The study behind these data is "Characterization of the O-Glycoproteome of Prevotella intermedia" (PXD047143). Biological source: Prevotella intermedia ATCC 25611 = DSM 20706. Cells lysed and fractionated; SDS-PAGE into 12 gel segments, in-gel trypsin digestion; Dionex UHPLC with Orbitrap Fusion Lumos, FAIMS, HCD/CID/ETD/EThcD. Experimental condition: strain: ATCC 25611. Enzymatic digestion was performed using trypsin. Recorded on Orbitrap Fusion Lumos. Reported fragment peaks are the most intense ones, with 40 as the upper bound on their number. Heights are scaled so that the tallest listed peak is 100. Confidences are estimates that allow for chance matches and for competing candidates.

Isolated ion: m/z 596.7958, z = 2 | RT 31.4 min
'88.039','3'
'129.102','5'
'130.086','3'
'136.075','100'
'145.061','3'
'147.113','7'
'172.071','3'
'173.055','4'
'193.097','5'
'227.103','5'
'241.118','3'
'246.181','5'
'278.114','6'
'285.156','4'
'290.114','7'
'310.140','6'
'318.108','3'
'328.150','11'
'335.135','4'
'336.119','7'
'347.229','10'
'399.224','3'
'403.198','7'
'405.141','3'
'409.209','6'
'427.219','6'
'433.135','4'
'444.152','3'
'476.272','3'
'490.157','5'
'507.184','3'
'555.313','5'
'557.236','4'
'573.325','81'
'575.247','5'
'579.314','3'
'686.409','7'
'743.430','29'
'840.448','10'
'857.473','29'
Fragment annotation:
imm Y 136.075
y5 573.325
y8 857.473
y7 743.430
internal PET 328.150
y3 347.229
y8-NH3 840.448
y1 147.113
b3 336.119
y6 686.409
internal YN 278.114
internal PET-H2O 310.140
internal PETV 427.219
y1-H2O 129.102
internal PE 227.103
y5-H2O 555.313
b5-NH3 490.157
y2 246.181
b2 173.055
internal NGL 285.156
internal GYN 335.135
b4-NH3 433.135
a2 145.061
y1-NH3 130.086
b3-H2O 318.108
internal NG 172.071
y4 476.272
a1 88.039
b5 507.184
Interpretation: DGYNGLPETVK [secure]
Modified residues: none
Elemental formula: C52H81N13O19
Mass error: -0.1 ppm
Explained intensity: 88%
Bond coverage: 9 of 10
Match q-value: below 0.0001
Protein: Uncharacterized protein (CUB97_08005, A0A2D3M5J7)